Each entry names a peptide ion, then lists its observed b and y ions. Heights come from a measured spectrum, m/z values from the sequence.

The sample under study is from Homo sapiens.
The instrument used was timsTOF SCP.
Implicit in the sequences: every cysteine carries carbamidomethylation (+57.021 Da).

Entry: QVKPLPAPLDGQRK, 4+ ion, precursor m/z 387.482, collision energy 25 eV
453.282 72 b4
488.294 38 y4
566.366 63 b5
603.321 72 y5
716.405 63 y6
813.458 100 y7

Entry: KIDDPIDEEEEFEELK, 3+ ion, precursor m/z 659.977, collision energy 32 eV
357.213 63 b3
463.727 84 b8^2
472.240 35 b4
518.282 70 y4
528.248 64 b9^2
569.293 43 b5
665.350 23 y5
682.377 15 b6
705.320 100 y11^2
794.393 6 y6
797.404 5 b7
923.436 25 y7
926.447 15 b8
1052.478 26 y8
1181.521 10 y9

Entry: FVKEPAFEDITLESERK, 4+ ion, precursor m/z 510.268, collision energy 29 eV
301.171 52 b5^2
336.689 48 b6^2
375.239 68 b3
381.211 66 y6^2
431.735 97 y7^2
432.257 48 y3
488.277 99 y8^2
504.282 65 b4
519.289 83 y4
545.791 79 y9^2
601.334 51 b5
610.312 100 y10^2
648.331 61 y5
672.372 67 b6
683.846 23 y11^2
719.365 96 y12^2
761.415 43 y6
767.891 67 y13^2
819.440 65 b7
862.463 54 y7
975.547 23 y8
1063.510 63 b9
1090.574 37 y9
1219.616 7 y10
1437.722 6 y12

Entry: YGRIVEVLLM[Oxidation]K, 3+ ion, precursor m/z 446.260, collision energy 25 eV
294.148 50 y2
359.698 45 b6^2
377.193 70 b3
407.232 84 y3
490.277 28 b4
520.316 65 y4
522.316 100 b9^2
587.355 80 y10^2
589.346 50 b5
619.385 25 y5
718.388 100 b6
748.427 64 y6

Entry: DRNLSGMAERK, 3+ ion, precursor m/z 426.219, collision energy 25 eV
272.135 100 b2
386.178 84 b3
432.257 78 y3
499.262 60 b4
503.294 97 y4
586.294 72 b5
634.334 72 y5
643.316 77 b6
691.356 80 y6
778.388 60 y7